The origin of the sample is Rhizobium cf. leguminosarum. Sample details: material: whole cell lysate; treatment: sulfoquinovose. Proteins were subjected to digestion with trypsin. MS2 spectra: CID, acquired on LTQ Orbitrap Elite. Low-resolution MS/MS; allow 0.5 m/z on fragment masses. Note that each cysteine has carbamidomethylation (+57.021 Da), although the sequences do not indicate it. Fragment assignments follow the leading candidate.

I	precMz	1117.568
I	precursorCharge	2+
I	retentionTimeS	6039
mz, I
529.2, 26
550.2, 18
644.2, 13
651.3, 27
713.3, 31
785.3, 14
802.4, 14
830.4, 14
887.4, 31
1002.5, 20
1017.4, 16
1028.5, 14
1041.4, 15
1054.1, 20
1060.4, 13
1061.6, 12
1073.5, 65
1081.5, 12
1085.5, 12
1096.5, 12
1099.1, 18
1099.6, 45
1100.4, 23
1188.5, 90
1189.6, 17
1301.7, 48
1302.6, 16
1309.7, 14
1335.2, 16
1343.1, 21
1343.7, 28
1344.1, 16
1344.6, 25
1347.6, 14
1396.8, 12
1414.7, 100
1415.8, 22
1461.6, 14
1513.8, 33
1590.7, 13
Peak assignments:
- y7, 830.4
- y8, 887.4
- y9, 1002.5
- y10, 1073.5
- y11, 1188.5
- y12, 1301.7
- y12^2+, 651.3
- y13, 1414.7
- y14, 1513.8
- b13, 1347.6
- y13-H2O, 1396.8
- b8-H2O, 802.4
- b10-H2O, 1028.5
- y11 iso1, 1189.6
- y12 iso1, 1302.6
- y13 iso1, 1415.8
Peptide: SFGTTNLVLLDADGNAILDER - 90%
Molecular formula: C96H156N26O35 | Theoretical neutral mass: 2233.1226 Da | Share of listed intensity explained: 55% | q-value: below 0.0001 | Order not shown by the fragments: S1-L7, N15-R21